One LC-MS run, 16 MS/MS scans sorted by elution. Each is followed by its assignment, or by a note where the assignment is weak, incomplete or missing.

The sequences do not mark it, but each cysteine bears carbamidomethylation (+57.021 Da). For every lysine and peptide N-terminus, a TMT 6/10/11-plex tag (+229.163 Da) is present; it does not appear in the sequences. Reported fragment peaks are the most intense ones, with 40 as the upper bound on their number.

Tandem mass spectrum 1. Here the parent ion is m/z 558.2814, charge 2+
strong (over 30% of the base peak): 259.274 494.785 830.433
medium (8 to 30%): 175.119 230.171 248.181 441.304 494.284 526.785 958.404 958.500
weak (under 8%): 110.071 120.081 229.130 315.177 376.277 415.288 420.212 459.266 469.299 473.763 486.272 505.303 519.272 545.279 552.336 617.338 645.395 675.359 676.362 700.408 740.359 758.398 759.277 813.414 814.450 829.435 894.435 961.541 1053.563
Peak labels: y1 at 175.12 | y6-CH4SO at 675.36 | b3-CH4SO at 469.30 | a3 at 505.30 | imm(F) at 120.08 | tag ion at 230.17
Best hit: M(ox)GVM(ox)FNR [0.60]

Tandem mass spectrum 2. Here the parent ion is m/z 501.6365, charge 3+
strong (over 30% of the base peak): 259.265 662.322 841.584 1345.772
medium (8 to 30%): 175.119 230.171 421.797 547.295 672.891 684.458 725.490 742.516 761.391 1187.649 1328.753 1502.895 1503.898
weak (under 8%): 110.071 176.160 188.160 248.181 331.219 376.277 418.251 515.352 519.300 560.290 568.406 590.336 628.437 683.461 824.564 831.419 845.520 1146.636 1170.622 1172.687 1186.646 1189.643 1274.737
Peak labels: y1 at 175.12 | y4 at 742.52 | y5 at 841.58 | y8 at 1172.69 | b1 at 331.22 | b2 at 418.25 | b3 at 547.30 | b4 at 662.32 | b5 at 761.39 | y2-NH3 at 515.35 | y3-NH3 at 628.44 | y4-NH3 at 725.49 | y5-NH3 at 824.56 | a3 at 519.30 | precursor at 1502.90 | int(PLK) at 568.41 | tag ion at 230.17 | precursor+i at 1503.90
Best hit: TSEDVPLKR [0.99]

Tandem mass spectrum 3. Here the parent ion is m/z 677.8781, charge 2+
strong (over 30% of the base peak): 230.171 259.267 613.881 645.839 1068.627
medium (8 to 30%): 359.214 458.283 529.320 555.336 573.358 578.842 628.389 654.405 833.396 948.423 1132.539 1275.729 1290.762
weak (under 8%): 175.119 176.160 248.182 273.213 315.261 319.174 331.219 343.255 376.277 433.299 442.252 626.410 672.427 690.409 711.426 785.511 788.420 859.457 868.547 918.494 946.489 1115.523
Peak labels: y1 at 376.28 | y2 at 433.30 | b1 at 359.21 | y4-CH4SO at 573.36 | y5-CH4SO at 672.43 | y6-CH4SO at 785.51 | b2-CH4SO at 442.25 | b3-CH4SO at 555.34 | b4-CH4SO at 654.41 | b5-CH4SO at 711.43 | a1 at 331.22 | tag ion at 230.17
Best hit: EM(ox)LVGM(ox)GK [0.90]
Looks chimeric with: LDAVCASM(ox)SR/2 at m/z 677.84, with y1 at 175.12 | b2 at 458.28 | b3 at 529.32 | b4 at 628.39 | b5 at 788.42 | b6 at 859.46 | b7 at 946.49

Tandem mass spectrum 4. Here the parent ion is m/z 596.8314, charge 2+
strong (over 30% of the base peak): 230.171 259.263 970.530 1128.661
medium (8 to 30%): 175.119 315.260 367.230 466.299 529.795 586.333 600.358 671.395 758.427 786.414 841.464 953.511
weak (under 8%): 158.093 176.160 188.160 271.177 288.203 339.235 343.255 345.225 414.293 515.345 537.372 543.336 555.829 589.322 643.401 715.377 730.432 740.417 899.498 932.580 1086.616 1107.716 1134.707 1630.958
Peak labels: y1 at 175.12 | y2 at 288.20 | b1 at 343.26 | b2 at 414.29 | b3 at 543.34 | b4 at 600.36 | b5 at 671.40 | b6 at 758.43 | y1-NH3 at 158.09 | y2-NH3 at 271.18 | y6-CH4SO at 586.33 | y7-CH4SO at 715.38 | y8-CH4SO at 786.41 | b6-H2O at 740.42 | b7-CH4SO at 841.46 | a1 at 315.26 | a3 at 515.35 | a5 at 643.40 | a6 at 730.43 | tag ion at 230.17
Best hit: IAEGASM(ox)LR [0.99]

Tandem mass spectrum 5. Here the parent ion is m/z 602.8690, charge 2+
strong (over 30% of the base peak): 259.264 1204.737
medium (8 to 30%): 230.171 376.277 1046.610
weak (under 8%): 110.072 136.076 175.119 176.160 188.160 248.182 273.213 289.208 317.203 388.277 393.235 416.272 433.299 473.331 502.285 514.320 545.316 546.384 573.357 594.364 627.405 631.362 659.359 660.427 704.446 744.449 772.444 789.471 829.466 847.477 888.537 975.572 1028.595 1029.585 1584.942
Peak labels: y1 at 376.28 | y2 at 433.30 | y3 at 546.38 | y4 at 660.43 | y5 at 789.47 | y6 at 888.54 | b1 at 317.20 | b2 at 416.27 | b3 at 545.32 | b4 at 659.36 | b5 at 772.44 | b6 at 829.47 | a1 at 289.21 | a2 at 388.28 | a4 at 631.36 | a5 at 744.45 | precursor-NH3(2+) at 594.36 | precursor at 1204.74 | tag ion at 230.17
Best hit: SVENLGK [0.99]

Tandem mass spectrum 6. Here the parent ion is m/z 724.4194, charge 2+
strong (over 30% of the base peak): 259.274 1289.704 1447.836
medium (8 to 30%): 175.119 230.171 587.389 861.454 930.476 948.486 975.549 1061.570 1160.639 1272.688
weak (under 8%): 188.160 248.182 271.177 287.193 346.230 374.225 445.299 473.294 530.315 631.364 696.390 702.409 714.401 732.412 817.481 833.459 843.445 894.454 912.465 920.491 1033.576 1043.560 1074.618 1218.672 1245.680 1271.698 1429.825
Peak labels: y1 at 175.12 | y5 at 587.39 | y7 at 817.48 | y9 at 975.55 | y10 at 1074.62 | b1 at 287.19 | b2 at 374.23 | b3 at 473.29 | b4 at 530.32 | b5 at 631.36 | b6 at 732.41 | b7 at 861.45 | b8 at 948.49 | b9 at 1061.57 | b10 at 1160.64 | y2-NH3 at 271.18 | b6-H2O at 714.40 | b7-H2O at 843.45 | b8-H2O at 930.48 | b9-H2O at 1043.56 | a2 at 346.23 | a3 at 445.30 | a7 at 833.46 | a8 at 920.49 | a9 at 1033.58 | precursor at 1447.84 | tag ion at 230.17
Best hit: GSVGTTESLVIR [0.99]

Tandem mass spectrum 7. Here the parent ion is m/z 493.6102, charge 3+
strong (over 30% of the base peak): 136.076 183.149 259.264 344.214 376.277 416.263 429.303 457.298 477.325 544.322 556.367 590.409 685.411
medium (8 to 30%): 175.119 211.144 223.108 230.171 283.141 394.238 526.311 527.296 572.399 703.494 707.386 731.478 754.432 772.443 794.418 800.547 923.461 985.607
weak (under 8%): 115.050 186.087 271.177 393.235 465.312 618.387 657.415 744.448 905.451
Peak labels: y1 at 175.12 | y4 at 416.26 | y5 at 544.32 | y6 at 707.39 | y7 at 794.42 | y8 at 923.46 | b1 at 344.21 | b2 at 457.30 | b3 at 556.37 | b4 at 685.41 | b5 at 772.44 | y2-NH3 at 271.18 | y5-NH3 at 527.30 | y8-H2O at 905.45 | b5-H2O at 754.43 | a2 at 429.30 | a4 at 657.42 | a5 at 744.45 | int(QG) at 186.09 | imm(Y) at 136.08 | tag ion at 230.17
Best hit: NIVESYQGALR [0.99]

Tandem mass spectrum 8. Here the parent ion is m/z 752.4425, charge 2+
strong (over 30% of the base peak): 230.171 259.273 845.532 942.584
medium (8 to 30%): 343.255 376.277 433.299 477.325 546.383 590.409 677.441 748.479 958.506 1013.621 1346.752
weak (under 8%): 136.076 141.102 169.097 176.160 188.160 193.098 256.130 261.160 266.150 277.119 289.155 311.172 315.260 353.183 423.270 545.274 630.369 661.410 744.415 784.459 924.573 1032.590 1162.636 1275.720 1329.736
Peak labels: y1 at 376.28 | y2 at 433.30 | y3 at 546.38 | y4 at 661.41 | y8 at 1032.59 | b1 at 343.26 | b4 at 630.37 | b5 at 744.42 | b7 at 958.51 | a1 at 315.26 | tag ion at 230.17
Best hit: LEGTNVDLGK [0.99]

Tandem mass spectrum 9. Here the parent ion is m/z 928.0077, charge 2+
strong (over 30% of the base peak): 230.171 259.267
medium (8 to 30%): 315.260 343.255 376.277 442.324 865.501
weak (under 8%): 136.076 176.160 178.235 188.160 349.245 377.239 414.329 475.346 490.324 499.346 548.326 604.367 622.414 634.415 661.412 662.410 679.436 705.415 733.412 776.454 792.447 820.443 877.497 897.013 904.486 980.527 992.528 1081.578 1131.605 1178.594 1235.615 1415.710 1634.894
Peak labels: y1 at 376.28 | y3 at 548.33 | y4 at 661.41 | b1 at 377.24 | b2 at 490.32 | b3 at 604.37 | b4 at 733.41 | b5 at 820.44 | a1 at 349.25 | a4 at 705.42 | a5 at 792.45 | tag ion at 230.17
Best hit: FLNESM(ox)VQLGDK [0.99]
Looks chimeric with: LVGYNTDGEGFVK/2 at m/z 929.01, with b2 at 442.32 | y2 at 475.35 | b3 at 499.35 | y3 at 622.41 | b4 at 662.41 | y4 at 679.44 | b5 at 776.45 | y6 at 865.50 | b6 at 877.50 | y7 at 980.53 | b7 at 992.53 | y8 at 1081.58 | b9 at 1178.59 | b10 at 1235.62 | y11 at 1415.71

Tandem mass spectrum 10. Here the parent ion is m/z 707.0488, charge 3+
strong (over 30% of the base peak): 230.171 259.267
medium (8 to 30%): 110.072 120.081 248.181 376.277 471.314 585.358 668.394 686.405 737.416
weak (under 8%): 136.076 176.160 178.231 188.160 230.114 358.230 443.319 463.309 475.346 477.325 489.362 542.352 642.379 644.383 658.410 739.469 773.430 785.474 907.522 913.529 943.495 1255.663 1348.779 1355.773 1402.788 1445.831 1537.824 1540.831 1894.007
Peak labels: y1 at 376.28 | y2 at 477.33 | b4 at 644.38 | b5 at 773.43 | b7-H2O at 943.50 | imm(F) at 120.08 | imm(Y) at 136.08 | tag ion at 230.17
Best hit: DVTVESTFVGYSQTK [0.90]

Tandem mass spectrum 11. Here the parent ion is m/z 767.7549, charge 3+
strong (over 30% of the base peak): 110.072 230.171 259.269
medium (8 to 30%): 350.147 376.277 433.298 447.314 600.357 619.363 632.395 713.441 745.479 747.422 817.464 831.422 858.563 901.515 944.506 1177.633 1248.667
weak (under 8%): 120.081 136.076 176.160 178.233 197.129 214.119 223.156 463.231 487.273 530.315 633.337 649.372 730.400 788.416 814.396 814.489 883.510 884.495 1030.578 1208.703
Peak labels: y1 at 376.28 | y2 at 433.30 | y4 at 649.37 | y6 at 817.46 | b2 at 487.27 | b3 at 600.36 | b4 at 713.44 | b5 at 814.49 | b6 at 901.52 | b8 at 1177.63 | b9 at 1248.67 | b6-H2O at 883.51 | b6-NH3 at 884.50 | b7-H2O at 1030.58 | imm(H) at 110.07 | imm(F) at 120.08 | tag ion at 230.17
Best hit: QELLTSFEAHVPASEGK [0.99]

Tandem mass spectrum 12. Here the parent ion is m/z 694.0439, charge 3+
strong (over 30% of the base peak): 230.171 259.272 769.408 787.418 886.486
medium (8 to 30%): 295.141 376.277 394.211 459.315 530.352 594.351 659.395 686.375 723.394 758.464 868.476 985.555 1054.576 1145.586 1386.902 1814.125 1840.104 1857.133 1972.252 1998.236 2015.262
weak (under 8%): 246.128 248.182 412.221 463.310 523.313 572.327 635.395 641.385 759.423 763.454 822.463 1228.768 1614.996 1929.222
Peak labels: y1 at 376.28 | y2 at 523.31 | y3 at 594.35 | y4 at 723.39 | y5 at 822.46 | b3 at 572.33 | b4 at 686.38 | b5 at 787.42 | b6 at 886.49 | b7 at 985.56 | b8 at 1145.59 | y2-CH4SO at 459.32 | y3-CH4SO at 530.35 | y4-CH4SO at 659.40 | y5-CH4SO at 758.46 | b5-H2O at 769.41 | b6-H2O at 868.48 | a5 at 759.42 | tag ion at 230.17
Best hit: VNENTVVCIVEAM(ox)K [0.99]

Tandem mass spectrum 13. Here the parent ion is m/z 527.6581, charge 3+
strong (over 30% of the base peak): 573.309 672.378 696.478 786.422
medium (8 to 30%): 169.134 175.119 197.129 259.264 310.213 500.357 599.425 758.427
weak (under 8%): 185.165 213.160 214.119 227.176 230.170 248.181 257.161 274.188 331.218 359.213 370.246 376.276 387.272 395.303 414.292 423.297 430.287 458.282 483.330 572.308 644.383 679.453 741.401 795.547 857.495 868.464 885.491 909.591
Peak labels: y1 at 175.12 | y2 at 274.19 | y3 at 387.27 | y4 at 500.36 | y5 at 599.43 | y6 at 696.48 | y7 at 795.55 | y8 at 909.59 | b1 at 359.21 | b2 at 458.28 | b3 at 573.31 | b4 at 672.38 | b5 at 786.42 | b6 at 885.49 | y2-NH3 at 257.16 | y3-NH3 at 370.25 | y4-NH3 at 483.33 | y6-NH3 at 679.45 | b6-NH3 at 868.46 | a1 at 331.22 | a2 at 430.29 | a4 at 644.38 | a5 at 758.43 | a6 at 857.50 | int(VP-CO) at 169.13 | int(VI-CO) at 185.17 | int(VP) at 197.13 | int(VI) at 213.16 | int(VN) at 214.12 | int(II) at 227.18 | int(PVI) at 310.21 | int(PVII) at 423.30 | tag ion at 230.17
Best hit: EVDVNVPVIIVR [0.99]

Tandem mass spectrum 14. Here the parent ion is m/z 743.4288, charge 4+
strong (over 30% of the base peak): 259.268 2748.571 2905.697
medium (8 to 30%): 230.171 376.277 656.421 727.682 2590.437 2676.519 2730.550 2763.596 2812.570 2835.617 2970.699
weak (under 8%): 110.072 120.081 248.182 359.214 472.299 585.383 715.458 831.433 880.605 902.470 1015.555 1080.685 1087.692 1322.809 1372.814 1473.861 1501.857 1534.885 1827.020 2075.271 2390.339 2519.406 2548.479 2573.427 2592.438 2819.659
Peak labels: y1 at 376.28 | y3 at 880.61 | y5 at 1080.69 | y7 at 1322.81 | b1 at 359.21 | b2 at 472.30 | b5 at 831.43 | b6 at 902.47 | b7 at 1015.56 | b8 at 1372.81 | b9 at 1501.86 | y9-CH4SO at 1534.89 | y16-CH4SO at 2548.48 | b12-CH4SO at 1827.02 | a9 at 1473.86 | precursor at 2970.70 | imm(F) at 120.08 | tag ion at 230.17
Best hit: ELTEEALKEM(ox)LEAEFKK [0.90]

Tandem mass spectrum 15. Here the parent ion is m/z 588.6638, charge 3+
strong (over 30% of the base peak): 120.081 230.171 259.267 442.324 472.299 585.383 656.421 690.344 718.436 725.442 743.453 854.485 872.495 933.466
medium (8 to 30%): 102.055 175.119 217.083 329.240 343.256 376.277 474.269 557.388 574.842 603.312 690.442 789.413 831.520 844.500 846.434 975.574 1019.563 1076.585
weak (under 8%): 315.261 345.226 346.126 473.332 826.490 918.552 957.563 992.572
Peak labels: y1 at 175.12 | y3 at 345.23 | y4 at 474.27 | y5 at 603.31 | y6 at 690.34 | y7 at 789.41 | y8 at 846.43 | y9 at 933.47 | b1 at 329.24 | b2 at 442.32 | b4 at 718.44 | b5 at 831.52 | b6 at 918.55 | b7 at 975.57 | b7-H2O at 957.56 | a4 at 690.44 | int(SEE) at 346.13 | imm(E) at 102.06 | imm(F) at 120.08 | tag ion at 230.17
Best hit: VLFEISGVSEEVAR [0.99]

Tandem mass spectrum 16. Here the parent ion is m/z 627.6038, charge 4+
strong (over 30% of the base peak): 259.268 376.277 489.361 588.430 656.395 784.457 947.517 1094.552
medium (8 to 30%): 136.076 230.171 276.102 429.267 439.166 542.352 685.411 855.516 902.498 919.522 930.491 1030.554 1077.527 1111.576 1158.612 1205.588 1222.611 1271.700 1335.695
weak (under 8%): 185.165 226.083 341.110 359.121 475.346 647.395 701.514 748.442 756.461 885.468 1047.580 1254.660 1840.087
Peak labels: y1 at 376.28 | y2 at 489.36 | y3 at 588.43 | y4 at 701.51 | b2 at 429.27 | b3 at 542.35 | b4 at 656.40 | b5 at 784.46 | b6 at 947.52 | b7 at 1094.55 | b8 at 1222.61 | b9 at 1335.70 | b6-NH3 at 930.49 | b7-CH4SO at 1030.55 | b7-NH3 at 1077.53 | b8-CH4SO at 1158.61 | b8-NH3 at 1205.59 | b9-CH4SO at 1271.70 | a5 at 756.46 | a6 at 919.52 | int(M(ox)Q) at 276.10 | int(END-H2O) at 341.11 | int(END) at 359.12 | int(QYM(ox)) at 439.17 | imm(Y) at 136.08 | tag ion at 230.17
Best hit: AQLNQYM(ox)QLIENDIVLK [0.99]

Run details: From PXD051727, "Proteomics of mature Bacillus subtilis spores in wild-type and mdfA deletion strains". The biological source of the sample is Bacillus subtilis PY79. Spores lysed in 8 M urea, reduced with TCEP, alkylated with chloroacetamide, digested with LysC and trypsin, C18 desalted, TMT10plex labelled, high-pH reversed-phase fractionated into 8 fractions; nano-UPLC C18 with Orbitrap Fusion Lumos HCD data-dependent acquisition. Sample details: strain: PY79; material: mature spores; extract: high pH reversed-phase peptide fraction; fraction: 4. Proteolytic enzyme: trypsin.